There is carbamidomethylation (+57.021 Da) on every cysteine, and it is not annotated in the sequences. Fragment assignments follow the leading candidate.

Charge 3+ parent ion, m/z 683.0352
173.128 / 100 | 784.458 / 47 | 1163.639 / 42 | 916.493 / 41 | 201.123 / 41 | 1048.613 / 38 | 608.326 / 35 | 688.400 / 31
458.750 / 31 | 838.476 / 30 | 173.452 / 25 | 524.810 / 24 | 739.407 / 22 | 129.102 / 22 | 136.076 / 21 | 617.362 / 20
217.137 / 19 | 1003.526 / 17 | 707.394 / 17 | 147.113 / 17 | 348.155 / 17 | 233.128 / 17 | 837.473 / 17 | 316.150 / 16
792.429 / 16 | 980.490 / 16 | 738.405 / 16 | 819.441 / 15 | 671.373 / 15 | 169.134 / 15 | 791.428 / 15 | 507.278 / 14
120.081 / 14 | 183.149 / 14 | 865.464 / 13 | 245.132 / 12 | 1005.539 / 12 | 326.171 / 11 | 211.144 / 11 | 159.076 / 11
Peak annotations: 129.102 y1-H2O, 136.076 imm. Y, 147.113 y1, 348.155 PYS internal, 458.750 y10^2, 617.362 y7, 671.373 b6, 688.400 y8, 784.458 b7, 819.441 y9, 916.493 y10, 1003.526 y11
Proposed peptides:
  KENVSLLPYSPMAGGVLSGK [fairly confident]
PTMs: none
Chemical formula: C91H151N23O28S
Calculated mass: 2046.0820 Da
Backbone bonds with an ion: 8 of 19
Protein's organism: Sulfurospirillum multivorans
Measured neutral mass: 2046.084 Da
Likely co-fragmented peptide: LMANYISISADGTVTGTTTK, charge 3, m/z 682.01; its peaks: 245.132 b2, 507.278 y5, 608.326 y6, 707.394 y7, 865.464 y9, 980.490 y10

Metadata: Organisms in this study: Sulfurospirillum multivorans and Sulfurospirillum cavolei NBRC 109482. Cells lysed by bead mill; crude extract run briefly into SDS gel, band excised, reduced, alkylated, trypsin digested, ZipTip desalted; nano-LC C18 90 min gradient, Orbitrap Fusion DDA with HCD. Sample conditions: material: cells; extract: crude extract, short SDS gel cleanup. Proteins were cut into peptides with trypsin. These are HCD spectra acquired on Orbitrap Fusion.